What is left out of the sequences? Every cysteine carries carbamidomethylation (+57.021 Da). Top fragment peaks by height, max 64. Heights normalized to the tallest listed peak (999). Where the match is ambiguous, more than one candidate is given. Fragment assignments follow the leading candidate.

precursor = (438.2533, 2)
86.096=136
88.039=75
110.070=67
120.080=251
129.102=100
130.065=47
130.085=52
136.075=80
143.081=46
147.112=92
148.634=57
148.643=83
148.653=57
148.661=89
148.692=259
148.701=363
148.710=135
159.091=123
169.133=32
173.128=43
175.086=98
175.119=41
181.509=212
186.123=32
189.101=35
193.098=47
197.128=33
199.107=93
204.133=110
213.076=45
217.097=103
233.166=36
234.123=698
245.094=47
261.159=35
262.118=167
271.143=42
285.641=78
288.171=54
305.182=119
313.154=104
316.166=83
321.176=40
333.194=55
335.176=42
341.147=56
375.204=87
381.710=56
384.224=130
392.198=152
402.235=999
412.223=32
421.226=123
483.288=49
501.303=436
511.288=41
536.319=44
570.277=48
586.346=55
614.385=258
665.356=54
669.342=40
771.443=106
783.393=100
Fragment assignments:
402.235  y4
234.123  a2
501.303  y5
614.385  y6
120.080  imm F
262.118  b2
86.096  imm L/I
384.224  y4-H2O
305.182  y3
204.133  y2
129.102  y1-H2O
199.107  PT internal
147.112  y1
375.204  b3
130.085  y1-NH3
483.288  y5-H2O
245.094  b2-NH3
233.166  FI-CO internal
261.159  FI internal
197.128  VP internal
186.123  y2-H2O
169.133  VP-CO internal
Proposed peptide: NFIVPTGK (confidence 0.99)
Mods: none | Theoretical neutral mass: 874.4913 Da | Share of listed intensity explained: 53% | Bonds covered: 6 of 7 | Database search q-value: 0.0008 | Taxon: Homo sapiens | Observed mass: 874.492 Da

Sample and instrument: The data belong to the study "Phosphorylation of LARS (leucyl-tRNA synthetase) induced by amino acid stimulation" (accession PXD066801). Source organism: Homo sapiens. The protease used was trypsin. Mass spectrometer used: Orbitrap Eclipse.